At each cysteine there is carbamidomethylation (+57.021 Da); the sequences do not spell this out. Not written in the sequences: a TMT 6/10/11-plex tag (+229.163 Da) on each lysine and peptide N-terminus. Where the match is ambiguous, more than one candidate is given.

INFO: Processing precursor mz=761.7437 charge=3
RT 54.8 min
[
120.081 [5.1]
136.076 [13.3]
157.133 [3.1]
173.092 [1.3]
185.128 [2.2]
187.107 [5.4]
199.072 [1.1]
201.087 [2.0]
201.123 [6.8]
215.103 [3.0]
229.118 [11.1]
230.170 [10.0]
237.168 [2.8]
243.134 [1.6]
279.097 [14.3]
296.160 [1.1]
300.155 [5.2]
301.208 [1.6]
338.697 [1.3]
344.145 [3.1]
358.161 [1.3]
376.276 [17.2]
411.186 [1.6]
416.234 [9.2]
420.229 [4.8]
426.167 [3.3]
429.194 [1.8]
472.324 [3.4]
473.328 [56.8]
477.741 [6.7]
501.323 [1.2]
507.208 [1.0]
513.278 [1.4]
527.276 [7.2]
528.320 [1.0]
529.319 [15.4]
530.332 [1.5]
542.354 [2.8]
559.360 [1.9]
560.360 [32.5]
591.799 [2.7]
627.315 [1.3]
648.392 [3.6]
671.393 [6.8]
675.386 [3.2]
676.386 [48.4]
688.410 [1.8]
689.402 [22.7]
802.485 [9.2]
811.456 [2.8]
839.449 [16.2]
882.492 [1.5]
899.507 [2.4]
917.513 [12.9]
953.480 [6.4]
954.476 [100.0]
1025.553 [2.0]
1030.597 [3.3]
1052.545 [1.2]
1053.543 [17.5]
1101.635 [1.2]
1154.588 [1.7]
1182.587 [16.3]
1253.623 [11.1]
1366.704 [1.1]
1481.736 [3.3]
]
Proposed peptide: ADLFYDVEALDLESPK
Conf.: secure
Modifications: only the fixed ones
Elemental formula: C99[13C]8H165N19[15N]2O33
Precursor mass error: +0.2 ppm
Cleavages seen: 15 of 15
Organism: Homo sapiens
Precursor neutral mass: 2282.209 Da
Stretches of unproven order: none
Assigned peaks:
120.08 → imm(F)
136.08 → imm(Y)
157.13 → internal AL-CO
173.09 → internal EA-CO
185.13 → internal AL
187.11 → internal DV-CO
201.09 → internal EA
201.12 → internal DL-CO
215.10 → internal DV
229.12 → internal DL
230.17 → whole tag
237.17 → y2++
243.13 → internal LE
279.10 → internal YD
300.16 → internal VEA
301.21 → b1
344.15 → internal DVE
358.16 → internal DLE
376.28 → y1
416.23 → b2
426.17 → internal FYD
429.19 → internal EALD
473.33 → y2
501.32 → a3
507.21 → internal YDVE
529.32 → b3
542.35 → y3-H2O
560.36 → y3
648.39 → a4
671.39 → y4-H2O
676.39 → b4
689.40 → y4
802.49 → y5
811.46 → a5
839.45 → b5
899.51 → y6-H2O
917.51 → y6
954.48 → b6
1025.55 → a7
1030.60 → y7
1053.54 → b7
1101.64 → y8
1154.59 → a8
1182.59 → b8
1253.62 → b9
1366.70 → b10
1481.74 → b11

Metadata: Sample source (organism): Homo sapiens. Recorded for this sample: material: vitreous humor. Protease: trypsin. Recorded with HCD fragmentation (instrument: Orbitrap Exploris 480).